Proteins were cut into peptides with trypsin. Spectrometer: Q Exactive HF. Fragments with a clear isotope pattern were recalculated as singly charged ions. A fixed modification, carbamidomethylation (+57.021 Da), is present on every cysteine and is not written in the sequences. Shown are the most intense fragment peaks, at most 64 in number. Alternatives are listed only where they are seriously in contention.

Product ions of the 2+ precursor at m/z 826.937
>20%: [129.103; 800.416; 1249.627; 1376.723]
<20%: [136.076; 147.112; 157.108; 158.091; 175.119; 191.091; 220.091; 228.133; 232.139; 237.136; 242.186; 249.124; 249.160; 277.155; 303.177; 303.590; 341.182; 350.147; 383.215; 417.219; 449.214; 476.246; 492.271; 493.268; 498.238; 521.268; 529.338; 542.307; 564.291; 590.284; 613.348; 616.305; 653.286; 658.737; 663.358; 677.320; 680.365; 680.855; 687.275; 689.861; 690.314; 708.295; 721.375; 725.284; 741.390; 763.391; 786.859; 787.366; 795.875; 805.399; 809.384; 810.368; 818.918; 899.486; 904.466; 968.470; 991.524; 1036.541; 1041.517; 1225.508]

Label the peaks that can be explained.
| m/z | ion |
|---|---|
| 175.119 | y1 |
| 232.139 | y2 |
| 417.219 | y4 |
| 564.291 | y5 |
| 663.358 | y6 |
| 800.416 | y7 |
| 899.486 | y8 |
| 1036.541 | y9 |
| 1376.723 | y12 |
| 277.155 | b2 |
| 157.108 | y1-H2O |
| 158.091 | y1-NH3 |
| 616.305 | y11-NH3^2 |
| 249.160 | a2 |
| 341.182 | internal KPD |
| 350.147 | internal PDH |
| 449.214 | internal PDHV |
| 136.076 | Y immonium |

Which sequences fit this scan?
YIKPDHVHVFANGR - 98%